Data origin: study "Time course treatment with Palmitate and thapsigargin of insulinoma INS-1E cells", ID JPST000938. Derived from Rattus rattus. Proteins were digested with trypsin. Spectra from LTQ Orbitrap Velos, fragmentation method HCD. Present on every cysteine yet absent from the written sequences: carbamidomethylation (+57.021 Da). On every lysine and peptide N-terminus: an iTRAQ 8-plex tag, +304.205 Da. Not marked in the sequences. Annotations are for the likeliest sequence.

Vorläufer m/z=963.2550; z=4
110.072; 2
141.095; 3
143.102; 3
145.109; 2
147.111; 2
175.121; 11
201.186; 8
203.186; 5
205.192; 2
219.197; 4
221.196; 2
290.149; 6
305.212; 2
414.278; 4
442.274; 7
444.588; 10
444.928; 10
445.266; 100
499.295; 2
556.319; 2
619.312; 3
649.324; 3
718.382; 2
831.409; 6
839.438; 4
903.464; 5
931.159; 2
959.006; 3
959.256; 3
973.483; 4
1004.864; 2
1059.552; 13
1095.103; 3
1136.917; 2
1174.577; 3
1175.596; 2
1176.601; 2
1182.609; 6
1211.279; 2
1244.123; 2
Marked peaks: y1 +R 175.121, y2 +D 290.149, y5 +SIE 619.312, y6 +V 718.382, y8 +AN 903.464, y10 +GV 1059.552, y11 +D 1174.577, y19^2 1095.103, y31^3 1136.917, b1 +H 442.274, b2 +G 499.295, b3 +G 556.319, b6 +PAD 839.438, b13^2 831.409, b16^2 +LGN 973.483, b16^3 649.324, b22^3 931.159, a1 414.278, precursor-17^4 959.006, Imm-H 110.072, intact tag 305.212, precursor-17^4 M+1 959.256, y11 M+1 1175.596, y11 M+2 1176.601
Match: HGGPADEERHVGDLGNVAAGKDGVANVSIEDR
P(correct): 90%
Modified residues: only the fixed ones
Monoisotopic mass: 3848.9615 Da
Explained intensity: 36%
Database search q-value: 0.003
Residues the ladder does not order: P4-D6, E7-D13, L14-N16, V17-K21, G23-V24, A25-N26, S28-E30